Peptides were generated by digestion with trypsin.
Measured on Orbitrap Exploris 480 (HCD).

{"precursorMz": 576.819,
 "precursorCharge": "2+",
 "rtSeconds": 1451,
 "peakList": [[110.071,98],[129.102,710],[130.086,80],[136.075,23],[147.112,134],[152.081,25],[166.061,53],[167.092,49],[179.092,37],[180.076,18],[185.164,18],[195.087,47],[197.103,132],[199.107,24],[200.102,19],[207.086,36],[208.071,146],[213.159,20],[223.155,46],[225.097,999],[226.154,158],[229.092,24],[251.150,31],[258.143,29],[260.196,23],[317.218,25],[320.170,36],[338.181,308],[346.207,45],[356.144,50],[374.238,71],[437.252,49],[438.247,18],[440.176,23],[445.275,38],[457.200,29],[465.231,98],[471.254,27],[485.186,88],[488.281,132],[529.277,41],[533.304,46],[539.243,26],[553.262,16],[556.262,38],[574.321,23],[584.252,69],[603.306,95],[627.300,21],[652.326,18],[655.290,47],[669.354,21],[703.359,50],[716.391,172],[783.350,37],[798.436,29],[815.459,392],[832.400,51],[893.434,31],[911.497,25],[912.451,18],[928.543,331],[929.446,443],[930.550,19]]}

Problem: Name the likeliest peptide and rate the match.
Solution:
- SHIVLDNGGLK | 99%

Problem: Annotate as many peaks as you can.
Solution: 147.112 is y1, 260.196 is y2, 317.218 is y3, 374.238 is y4, 488.281 is y5, 603.306 is y6, 716.391 is y7, 815.459 is y8, 928.543 is y9, 533.304 is y10++, 225.097 is b2, 338.181 is b3, 437.252 is b4, 129.102 is y1-H2O, 130.086 is y1-NH3, 471.254 is y5-NH3, 798.436 is y8-NH3, 207.086 is b2-H2O, 320.170 is b3-H2O, 197.103 is a2, 185.164 is IV-CO internal, 213.159 is IV internal, 223.155 is HI-CO internal, 229.092 is NGG internal, 251.150 is HI internal, 110.071 is imm. H

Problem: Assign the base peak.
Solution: Peak at m/z 225.097, assigned b2: the first 2 residues (SH), charge 1+.

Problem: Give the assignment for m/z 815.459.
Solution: The ion at m/z 815.459 is y8, corresponding to the last 8 residues (VLDNGGLK), charge 1+.

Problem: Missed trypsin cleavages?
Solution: No site was missed.